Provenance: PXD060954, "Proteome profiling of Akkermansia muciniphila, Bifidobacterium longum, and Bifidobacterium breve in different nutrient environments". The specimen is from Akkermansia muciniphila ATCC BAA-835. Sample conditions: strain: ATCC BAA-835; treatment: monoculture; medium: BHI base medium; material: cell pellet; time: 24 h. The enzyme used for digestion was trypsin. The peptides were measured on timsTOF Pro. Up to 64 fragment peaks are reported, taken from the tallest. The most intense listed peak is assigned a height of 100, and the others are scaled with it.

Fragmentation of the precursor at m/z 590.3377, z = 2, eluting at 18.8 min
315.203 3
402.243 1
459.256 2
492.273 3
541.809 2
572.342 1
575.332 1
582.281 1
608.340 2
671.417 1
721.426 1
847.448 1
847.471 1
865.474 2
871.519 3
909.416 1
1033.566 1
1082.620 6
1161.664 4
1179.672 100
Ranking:
  PPNSLVLGSPAK [very strong]
Elemental formula: C53H90N14O16 | Monoisotopic mass: 1178.6659 Da | Error: -4.3 ppm | Bond coverage: 7 of 11 | From protein: Ferripyochelin binding protein (Fbp) (Amuc_0768, B2UQ68) | Location: 131-142 | Residues whose order the peaks leave open: P2-N3, S4-L5, G8-S9, P10-A11
Explained peaks: y3 (315.203), y5 (459.256), y11^2 (541.809), y6 (572.342), b6 (608.340), y7 (671.417), b7 (721.426), b9-H2O (847.471), b9 (865.474), y9 (871.519), b11 (1033.566), y11 (1082.620), prec (1179.672)